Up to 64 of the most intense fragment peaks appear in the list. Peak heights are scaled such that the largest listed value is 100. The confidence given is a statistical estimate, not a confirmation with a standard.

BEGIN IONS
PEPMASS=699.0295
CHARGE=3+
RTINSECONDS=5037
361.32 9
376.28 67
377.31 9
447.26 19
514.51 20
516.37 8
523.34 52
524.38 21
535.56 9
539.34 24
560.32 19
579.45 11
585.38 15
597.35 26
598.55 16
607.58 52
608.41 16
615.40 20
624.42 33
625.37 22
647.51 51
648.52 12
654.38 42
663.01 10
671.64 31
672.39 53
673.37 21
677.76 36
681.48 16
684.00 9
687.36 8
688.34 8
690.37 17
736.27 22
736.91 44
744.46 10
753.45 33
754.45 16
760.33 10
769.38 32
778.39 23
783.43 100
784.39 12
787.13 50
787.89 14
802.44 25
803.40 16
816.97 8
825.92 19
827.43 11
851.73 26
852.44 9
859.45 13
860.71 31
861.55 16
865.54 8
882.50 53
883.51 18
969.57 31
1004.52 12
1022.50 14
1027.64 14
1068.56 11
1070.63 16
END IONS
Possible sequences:
1) AEK(tmt)DEPGAWEETFK(tmt) (very strong)
Calculated monoisotopic mass: 2094.0675 Da | Matched intensity: 44% | Cleavages seen: 8 of 13 | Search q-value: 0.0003 | Protein match: Neutral alpha-glucosidase AB (GANAB, Q14697) | Species: Homo sapiens | Measured neutral mass: 2094.067 Da
Fragment ions:
m/z 376.28: y1
m/z 377.31: y1 M+1
m/z 514.51: b8^2
m/z 523.34: y2
m/z 524.38: y2 M+1
m/z 607.58: b9^2
m/z 624.42: y3
m/z 647.51: y9^2
m/z 663.01: b10-18^2
m/z 671.64: b10^2
m/z 736.27: b11^2
m/z 753.45: y4
m/z 754.45: y4 M+1
m/z 769.38: y11^2
m/z 787.13: b12^2
m/z 802.44: b5
m/z 803.40: b5 M+1
m/z 860.71: b13^2
m/z 882.50: y5
m/z 883.51: y5 M+1
m/z 1068.56: y6

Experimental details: Organism(s): Homo sapiens. The sample: strain: SH-SY5Y; material: cell lysate; extract: streptavidin enrichment of probe-labelled proteins. enzyme=trypsin. Peptides were fragmented with CID and the spectra were recorded on Orbitrap Fusion Lumos. Low-resolution MS/MS; allow 0.5 m/z on fragment masses.